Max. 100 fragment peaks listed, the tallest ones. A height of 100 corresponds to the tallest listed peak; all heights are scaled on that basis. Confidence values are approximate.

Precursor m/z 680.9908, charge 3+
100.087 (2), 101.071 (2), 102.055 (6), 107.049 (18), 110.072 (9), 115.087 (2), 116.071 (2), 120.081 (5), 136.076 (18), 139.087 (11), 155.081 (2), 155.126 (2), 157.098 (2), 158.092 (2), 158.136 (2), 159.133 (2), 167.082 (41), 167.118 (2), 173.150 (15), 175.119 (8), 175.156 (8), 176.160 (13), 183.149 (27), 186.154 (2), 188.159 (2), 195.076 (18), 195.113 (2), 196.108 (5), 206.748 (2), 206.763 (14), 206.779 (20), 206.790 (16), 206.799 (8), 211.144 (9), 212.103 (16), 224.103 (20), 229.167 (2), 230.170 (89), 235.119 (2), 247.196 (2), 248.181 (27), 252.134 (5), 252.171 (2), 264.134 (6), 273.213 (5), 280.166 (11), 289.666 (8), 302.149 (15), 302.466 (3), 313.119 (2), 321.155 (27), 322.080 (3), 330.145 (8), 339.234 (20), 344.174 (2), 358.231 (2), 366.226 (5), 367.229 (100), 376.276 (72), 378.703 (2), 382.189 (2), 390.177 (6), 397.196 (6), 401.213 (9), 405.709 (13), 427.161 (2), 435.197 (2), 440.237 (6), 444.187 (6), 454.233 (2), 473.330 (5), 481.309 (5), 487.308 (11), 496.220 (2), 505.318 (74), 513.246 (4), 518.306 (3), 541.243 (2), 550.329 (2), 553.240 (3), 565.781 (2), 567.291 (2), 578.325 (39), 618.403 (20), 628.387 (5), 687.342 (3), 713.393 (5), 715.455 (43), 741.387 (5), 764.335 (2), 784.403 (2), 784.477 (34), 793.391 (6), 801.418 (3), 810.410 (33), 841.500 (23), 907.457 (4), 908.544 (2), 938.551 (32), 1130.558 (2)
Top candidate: [TMT6plex]-HPNYS[Phospho]PPGS[Phospho]PIEK[TMT6plex]
P(correct): 99%
Modified residues: a TMT 6/10/11-plex tag on the N-terminus, phosphorylation on S5, phosphorylation on S9 and a TMT 6/10/11-plex tag on K13; Precursor error: -0.9 ppm; Explained intensity: 62%; From protein: Zinc finger transcription factor Trps1 (TRPS1, Q9UHF7); Residues: 1077-1089; Species: Homo sapiens; Measured neutral mass: 2039.951 Da; Stretches of unproven order: P2-N3, P6-S9
Peak assignments: 376.276 = y1 | 505.318 = y2 | 618.403 = y3 | 715.455 = y4 | 358.231 = y4(2+) | 567.291 = y8(2+) | 367.229 = b1 | 578.325 = b3 | 289.666 = b3(2+) | 741.387 = b4 | 487.308 = y2-18 | 784.477 = y5-98 | 841.500 = y6-98 | 938.551 = y7-98 | 518.306 = y8-98(2+) | 810.410 = b5-98 | 405.709 = b5-98(2+) | 907.457 = b6-98 | 454.233 = b6-98(2+) | 339.234 = a1 | 550.329 = a3 | 713.393 = a4 | 155.081 = int PG | 167.118 = int PP-28 | 183.149 = int PI-28 | 195.113 = int PP | 211.144 = int PI | 212.103 = int PN | 252.134 = int PPG | 322.080 = int PGS[Phospho] | 102.055 = imm E | 110.072 = imm H | 136.076 = imm Y | 230.170 = tag ion

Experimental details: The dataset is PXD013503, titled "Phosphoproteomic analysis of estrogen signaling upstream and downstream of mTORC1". Species of origin: Homo sapiens. Experimental condition: strain: MCF-7; material: cells; mixed conditions: estrogen; estrogen plus rapamycin. MS/MS acquired on Q Exactive.